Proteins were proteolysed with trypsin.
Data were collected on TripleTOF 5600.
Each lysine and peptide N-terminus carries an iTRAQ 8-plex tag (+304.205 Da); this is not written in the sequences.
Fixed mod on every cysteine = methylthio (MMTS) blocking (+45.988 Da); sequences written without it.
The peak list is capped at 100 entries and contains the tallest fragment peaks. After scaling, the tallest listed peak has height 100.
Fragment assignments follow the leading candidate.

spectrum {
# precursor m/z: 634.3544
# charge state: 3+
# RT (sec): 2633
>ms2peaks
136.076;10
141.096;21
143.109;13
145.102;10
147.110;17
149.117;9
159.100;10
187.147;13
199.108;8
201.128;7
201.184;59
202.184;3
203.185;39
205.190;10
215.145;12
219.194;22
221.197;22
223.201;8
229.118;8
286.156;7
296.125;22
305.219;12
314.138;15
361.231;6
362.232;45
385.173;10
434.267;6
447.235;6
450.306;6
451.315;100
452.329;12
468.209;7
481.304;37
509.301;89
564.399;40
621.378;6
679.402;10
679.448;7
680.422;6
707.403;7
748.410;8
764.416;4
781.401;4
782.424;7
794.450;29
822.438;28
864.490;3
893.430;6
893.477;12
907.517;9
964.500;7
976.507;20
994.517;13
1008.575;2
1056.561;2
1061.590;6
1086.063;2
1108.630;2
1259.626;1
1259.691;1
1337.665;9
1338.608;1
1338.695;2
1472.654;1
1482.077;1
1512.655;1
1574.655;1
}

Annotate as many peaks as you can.
- 451.315: y1
- 564.399: y2
- 794.450: y4
- 1008.575: y6
- 362.232: b1
- 509.301: b2
- 707.403: b4
- 822.438: b5
- 893.477: b6
- 994.517: b7
- 1337.665: b10
- 976.507: b7-H2O
- 481.304: a2
- 679.402: a4
- 199.108: internal-PT
- 229.118: internal-LD
- 385.173: internal-PTDA

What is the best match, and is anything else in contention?
GFPTDATLDDIK (very high)

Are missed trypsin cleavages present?
None were missed.